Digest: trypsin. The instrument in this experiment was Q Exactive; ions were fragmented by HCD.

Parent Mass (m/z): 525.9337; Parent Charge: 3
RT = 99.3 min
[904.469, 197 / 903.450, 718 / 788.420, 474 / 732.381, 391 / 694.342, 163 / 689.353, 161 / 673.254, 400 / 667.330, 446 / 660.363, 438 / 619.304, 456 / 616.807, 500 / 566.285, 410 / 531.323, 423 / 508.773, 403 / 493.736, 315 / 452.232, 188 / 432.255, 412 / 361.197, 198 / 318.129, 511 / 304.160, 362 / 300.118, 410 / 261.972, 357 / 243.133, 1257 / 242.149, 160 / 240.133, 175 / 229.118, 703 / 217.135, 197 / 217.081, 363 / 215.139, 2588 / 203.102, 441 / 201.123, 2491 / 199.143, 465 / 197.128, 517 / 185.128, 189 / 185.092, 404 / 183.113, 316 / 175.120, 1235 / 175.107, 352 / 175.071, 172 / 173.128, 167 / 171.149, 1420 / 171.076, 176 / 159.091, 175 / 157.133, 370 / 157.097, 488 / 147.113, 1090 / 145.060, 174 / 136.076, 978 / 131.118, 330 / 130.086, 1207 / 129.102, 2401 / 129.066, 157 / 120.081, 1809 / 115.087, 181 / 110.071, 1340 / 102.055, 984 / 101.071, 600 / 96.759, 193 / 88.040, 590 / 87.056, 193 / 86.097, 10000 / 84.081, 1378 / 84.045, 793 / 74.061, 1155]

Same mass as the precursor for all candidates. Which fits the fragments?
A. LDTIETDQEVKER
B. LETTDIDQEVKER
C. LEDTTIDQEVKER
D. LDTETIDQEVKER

B: LETTDIDQEVKER.

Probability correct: 99%
Identified fragments:
175.12: y1
304.16: y2
432.26: y3
531.32: y4
660.36: y5
788.42: y6
903.45: y7
452.23: y7(2+)
508.77: y8(2+)
566.29: y9(2+)
616.81: y10(2+)
667.33: y11(2+)
243.13: b2
215.14: a2
175.11: TT-CO internal
185.09: TT-H2O internal
201.12: DI-CO internal
203.10: TT internal
217.08: TD internal
229.12: DI internal
300.12: TTD-H2O internal
318.13: TTD internal
74.06: Imm-T
84.05: Imm-E-H2O
84.08: Imm-K-NH3
86.10: Imm-L/I
88.04: Imm-D
101.07: Imm-Q
102.06: Imm-E